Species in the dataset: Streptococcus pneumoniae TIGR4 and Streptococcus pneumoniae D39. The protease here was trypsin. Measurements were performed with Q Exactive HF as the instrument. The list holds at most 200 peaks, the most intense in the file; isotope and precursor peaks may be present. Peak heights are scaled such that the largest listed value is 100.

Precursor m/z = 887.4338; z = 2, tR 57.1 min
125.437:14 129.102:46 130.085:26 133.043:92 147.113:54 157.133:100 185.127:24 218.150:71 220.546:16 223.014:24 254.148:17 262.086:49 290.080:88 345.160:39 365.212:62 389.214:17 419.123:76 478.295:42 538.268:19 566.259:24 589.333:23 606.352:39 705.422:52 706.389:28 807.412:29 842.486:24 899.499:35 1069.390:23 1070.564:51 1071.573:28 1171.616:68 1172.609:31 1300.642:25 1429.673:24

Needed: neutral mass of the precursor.
Evaluating 2 × (m/z − 1.00728) gives 1772.853 Da.

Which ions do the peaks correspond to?
147.113 y1 +K; 218.150 y2 +A; 365.212 y3 +F; 478.295 y4 +L; 606.352 y5 +Q; 705.422 y6 +V; 842.486 y7 +H; 899.499 y8 +G; 1070.564 y10 +GN; 1171.616 y11 +T; 1300.642 y12 +E; 1429.673 y13 +E; 185.127 b2 +AI; 345.160 b3 +C(cam); 129.102 y1-H2O; 130.085 y1-NH3; 589.333 y5-NH3; 157.133 a2; 290.080 internal C(cam)E; 389.214 internal QLF; 133.043 immonium C(cam); 1071.573 y10 13C

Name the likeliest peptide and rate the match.
- AIC(cam)EETGNGHVQLFAK	secure

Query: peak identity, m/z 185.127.
The m/z 185.127 peak is b2, meaning the first 2 residues (AI), charge 1+.